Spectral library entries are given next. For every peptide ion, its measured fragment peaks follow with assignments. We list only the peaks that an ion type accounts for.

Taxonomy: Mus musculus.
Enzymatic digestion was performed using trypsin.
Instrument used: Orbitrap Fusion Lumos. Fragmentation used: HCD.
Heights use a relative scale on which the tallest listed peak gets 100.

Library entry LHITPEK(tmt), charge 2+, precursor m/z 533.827
223.16 28 a2
230.17 39 intact tag
251.15 100 b2
352.20 4 int HIT
358.27 13 y1-H2O
364.23 25 b3
376.28 29 y1
505.32 8 y2
602.37 89 y3
703.42 60 y4
816.50 35 y5
Confidence in the match: confident

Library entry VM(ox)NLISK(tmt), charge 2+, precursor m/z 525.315
183.11 6 b2-CH4SO
200.14 7 int NL-CO
228.13 4 int NL
230.17 15 intact tag
247.11 33 b2
262.09 12 int M(ox)N
297.16 9 b3-CH4SO
341.22 2 int NLI
361.15 31 b3
375.17 11 int M(ox)NL
376.28 24 y1
410.24 3 b4-CH4SO
445.30 2 y2-H2O
446.24 7 a4
463.31 100 y2
474.24 6 b4
493.32 3 parent-CH4SO^2
558.38 3 y3-H2O
576.39 79 y3
689.48 18 y4
785.51 1 y5-H2O
786.49 5 y5-NH3
803.52 38 y5
Confidence in the match: confident

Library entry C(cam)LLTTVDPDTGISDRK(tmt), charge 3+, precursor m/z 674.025
133.04 5 a1
185.09 3 int TT-H2O
197.13 2 int LT-H2O
203.10 3 int TT
215.14 3 int LT
230.17 9 intact tag
246.13 65 a2
266.69 6 y2^2
274.12 21 b2
376.28 8 y1
387.21 9 b3
452.77 2 y6^2
503.30 37 y7^2
515.35 3 y2-NH3
532.38 7 y2
560.81 2 y8^2
600.33 4 y9-H2O^2
600.83 4 y9-NH3^2
609.34 100 y9^2
666.85 8 y10^2
716.39 6 y11^2
717.41 7 y4-NH3
734.44 2 y4
766.91 9 y12^2
817.43 11 y13^2
873.98 5 y14^2
887.51 3 y6-NH3
904.54 2 y6
988.56 3 y7-NH3
1005.59 8 y7
1103.59 2 y8-NH3
1120.62 3 y8
1200.64 3 y9-NH3
1217.67 21 y9
1332.69 5 y10
Confidence in the match: confident

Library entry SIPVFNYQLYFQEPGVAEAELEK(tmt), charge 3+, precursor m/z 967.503
120.08 35 F immonium
136.08 25 Y immonium
155.08 47 int PG
169.13 24 int PV-CO
173.09 8 int AE-CO
173.13 24 a2
197.13 27 int PV
201.09 19 int AE
230.17 32 intact tag
254.15 36 int PGV
258.11 14 int QE
262.12 10 int FN
272.12 7 int AEA
276.13 19 int FQ
292.13 9 int YQ
298.18 10 b3
325.19 21 int PGVA
344.20 13 int PVF
376.28 91 y1
405.18 8 int FQE
405.21 8 int YQL
406.17 13 int NYQ
425.18 8 int FNY
454.23 19 int PGVAE
458.24 27 int PVFN
487.31 9 y2-H2O
505.32 100 y2
519.26 9 int NYQL
525.27 8 int PGVAEA
553.24 8 int FNYQ
618.40 86 y3
621.30 32 int PVFNY
636.36 10 y10^2
729.43 9 y4-H2O
747.45 71 y4
749.36 32 int PVFNYQ
818.48 84 y5
929.51 10 y6-H2O
947.52 56 y6
1018.56 76 y7
1044.55 8 b9-H2O
1117.63 8 y8
1174.65 14 y9
1253.69 7 y10-H2O
1271.70 61 y10
Confidence in the match: confident

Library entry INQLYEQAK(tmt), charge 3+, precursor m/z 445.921
136.08 54 Y immonium
211.11 3 b2-NH3
214.16 4 int QL-CO
228.13 14 b2
230.17 30 intact tag
242.15 3 int QL
243.11 19 int NQ
249.16 5 int LY-CO
265.12 3 int YE-CO
277.15 3 int LY
293.11 4 int YE
339.17 10 b3-NH3
356.19 38 b3
359.25 3 y1-NH3
376.28 100 y1
452.25 2 b4-NH3
469.28 5 b4
519.26 3 int NQLY
558.35 25 y3-NH3
575.37 13 y3
686.40 4 y4-H2O
704.41 4 y4
867.48 3 y5
Confidence in the match: confident

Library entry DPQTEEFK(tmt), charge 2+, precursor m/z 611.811
120.08 5 F immonium
185.09 43 a2
195.08 16 b2-H2O
198.12 5 int PQ-CO
212.10 10 int QT-H2O
213.09 25 b2
226.12 22 int PQ
230.11 11 int QT
230.17 40 intact tag
231.10 5 int TE
241.08 7 int EE-H2O
259.09 4 int EE
309.16 8 int PQT-H2O
323.13 14 b3-H2O
324.12 9 b3-NH3
327.17 6 int PQT
341.15 20 b3
376.28 84 y1
424.18 12 b4-H2O
425.17 4 b4-NH3
442.19 7 b4
496.77 10 y6-H2O^2
523.34 92 y2
545.29 4 y7-H2O^2
553.22 5 b5-H2O
634.38 20 y3-H2O
652.39 79 y3
763.42 20 y4-H2O
781.43 70 y4
864.47 13 y5-H2O
882.48 100 y5
992.52 8 y6-H2O
993.51 21 y6-NH3
1010.53 16 y6
Confidence in the match: confident